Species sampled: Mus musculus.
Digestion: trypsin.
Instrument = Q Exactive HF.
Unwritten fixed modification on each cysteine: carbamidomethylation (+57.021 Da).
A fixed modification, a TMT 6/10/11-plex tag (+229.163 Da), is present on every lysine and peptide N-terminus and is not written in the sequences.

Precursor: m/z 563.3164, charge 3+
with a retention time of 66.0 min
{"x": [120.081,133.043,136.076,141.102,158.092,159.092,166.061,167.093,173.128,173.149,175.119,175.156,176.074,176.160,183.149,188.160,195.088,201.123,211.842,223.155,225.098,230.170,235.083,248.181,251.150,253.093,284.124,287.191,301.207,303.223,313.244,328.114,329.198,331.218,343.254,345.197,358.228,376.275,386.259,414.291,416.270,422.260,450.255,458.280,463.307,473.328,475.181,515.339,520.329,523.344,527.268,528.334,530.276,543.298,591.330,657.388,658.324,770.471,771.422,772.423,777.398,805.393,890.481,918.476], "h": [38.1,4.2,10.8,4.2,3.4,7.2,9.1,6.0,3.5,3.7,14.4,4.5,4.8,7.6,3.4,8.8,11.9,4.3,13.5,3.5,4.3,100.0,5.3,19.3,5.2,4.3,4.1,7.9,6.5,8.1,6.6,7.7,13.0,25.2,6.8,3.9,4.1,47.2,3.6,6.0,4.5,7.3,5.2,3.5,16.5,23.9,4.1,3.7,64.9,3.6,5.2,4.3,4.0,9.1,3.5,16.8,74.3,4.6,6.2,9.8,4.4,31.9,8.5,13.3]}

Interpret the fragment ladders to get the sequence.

The uncharged mass of the precursor at m/z 563.3164 (3+) is 1686.927 Da.

y series, reading in from the C-terminus, initial value water plus a proton (19.018):
y1 376.275: +357.257 = K(+229.16)
y2 463.307: +87.032 = S
y3 520.329: +57.022 = G
y4 657.388: +137.059 = H
y5 770.471: +113.083 = L/I
How far from the last y ion to MH+? 917.46 = an open gap

b series, N-terminal end first, starting from the mass of a proton (1.007):
b1 331.218: +330.211 = T with the terminal +229.16
b3 543.298: +212.080 = a gap that could be D + P
b4 658.324: +115.026 = D
b5 805.393: +147.069 = F
b6 918.476: +113.083 = L/I

So far the sequence reads T{212.080}DFLLHGSK, with masses in place of the unread parts. Leu and Ile weigh the same, so both are written L.

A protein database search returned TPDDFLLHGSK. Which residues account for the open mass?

PD weighs 212.080, for the gap of 212.080.
Whole peptide: calculated 1686.935 Da, measured 1686.927.

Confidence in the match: very high
Identified fragments: {"376.275": "y1", "463.307": "y2", "520.329": "y3", "657.388": "y4", "329.198": "y4++", "770.471": "y5", "331.218": "b1", "543.298": "b3", "658.324": "b4", "805.393": "b5", "918.476": "b6", "223.155": "y2-H2O++", "303.223": "a1", "777.398": "a5", "890.481": "a6", "167.093": "HG-CO internal", "195.088": "HG internal", "251.150": "LH internal", "328.114": "PDD internal", "475.181": "PDDF internal", "120.081": "immonium F", "230.170": "whole tag"}